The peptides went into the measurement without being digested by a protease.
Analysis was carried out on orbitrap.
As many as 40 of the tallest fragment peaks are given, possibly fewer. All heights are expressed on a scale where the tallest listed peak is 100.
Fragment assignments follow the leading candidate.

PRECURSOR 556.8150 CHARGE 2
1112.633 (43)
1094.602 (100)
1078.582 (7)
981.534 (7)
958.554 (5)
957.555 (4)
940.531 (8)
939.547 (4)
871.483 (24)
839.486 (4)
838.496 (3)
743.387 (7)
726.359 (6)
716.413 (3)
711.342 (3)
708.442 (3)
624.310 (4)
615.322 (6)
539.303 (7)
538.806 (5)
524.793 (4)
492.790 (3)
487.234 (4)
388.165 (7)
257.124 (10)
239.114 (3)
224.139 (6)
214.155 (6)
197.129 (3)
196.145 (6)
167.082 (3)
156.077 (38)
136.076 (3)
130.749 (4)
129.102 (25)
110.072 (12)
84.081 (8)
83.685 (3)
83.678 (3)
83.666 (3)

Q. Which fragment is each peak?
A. y1 at 156.077, y2 at 257.124, y3 at 388.165, y4 at 487.234, y5 at 615.322, y6 at 743.387, y7 at 871.483, y8++ at 492.790, b8 at 957.555, y2-H2O at 239.114, y6-NH3 at 726.359, b2-H2O at 224.139, b6-NH3 at 708.442, b7-H2O at 838.496, b7-NH3 at 839.486, b8-H2O at 939.547, b8-NH3 at 940.531, a2 at 214.155, parent at 1112.633, immonium K-NH3 at 84.081, immonium H at 110.072

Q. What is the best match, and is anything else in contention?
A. QLKQKVMTH
Confidence in the match: very strong

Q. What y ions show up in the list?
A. y1, y2, y3, y4, y5, y6, y7 and y8.

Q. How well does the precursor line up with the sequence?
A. The theoretical value, m/z 556.8159, yields a relative error of -1.6 ppm.

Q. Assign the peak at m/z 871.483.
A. Identity of m/z 871.483: y7 - the last 7 residues (KQKVMTH), charge 1+.